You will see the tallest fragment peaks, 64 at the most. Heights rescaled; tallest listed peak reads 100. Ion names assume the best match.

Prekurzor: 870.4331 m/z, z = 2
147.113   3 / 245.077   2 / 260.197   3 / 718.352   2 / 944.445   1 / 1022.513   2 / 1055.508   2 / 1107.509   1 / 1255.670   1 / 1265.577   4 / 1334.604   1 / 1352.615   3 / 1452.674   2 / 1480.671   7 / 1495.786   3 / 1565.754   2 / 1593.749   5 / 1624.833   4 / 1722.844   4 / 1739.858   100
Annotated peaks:
1739.858 precursor+
1480.671 b13+
1593.749 b14+
1624.833 y14+
1265.577 b11+
260.197 y2+
1352.615 b12+
1495.786 y13+
147.113 y1+
245.077 b2+
1022.513 y9+
1565.754 a14+
718.352 b6+
1452.674 a13+
944.445 b8+
1334.604 b12-H2O+
1107.509 b9+
Call: DELGFRPEYSASQLK
Confidence in the match: 99%
PTMs: none; Share of listed intensity explained: 95%; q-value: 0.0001; Protein: Poly [ADP-ribose] polymerase 1 (Parp1, P11103); Protein positions: 168-182; Taxon: Mus musculus; Precursor neutral mass: 1738.852 Da; Stretches of unproven order: L3-R6, P7-E8, S10-A11

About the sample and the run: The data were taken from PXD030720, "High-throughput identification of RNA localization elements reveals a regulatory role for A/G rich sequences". The sample under study is from Mus musculus. Experimental condition: material: RNA pull-down eluate from differentiated neuronal cell lysate; extract: desthiobiotinylated RNA affinity purification. Proteolysis was carried out with trypsin. Source instrument: Q Exactive HF. These are deconvoluted peaks, so an ion of higher charge, the precursor included, can appear at its 1+ m/z.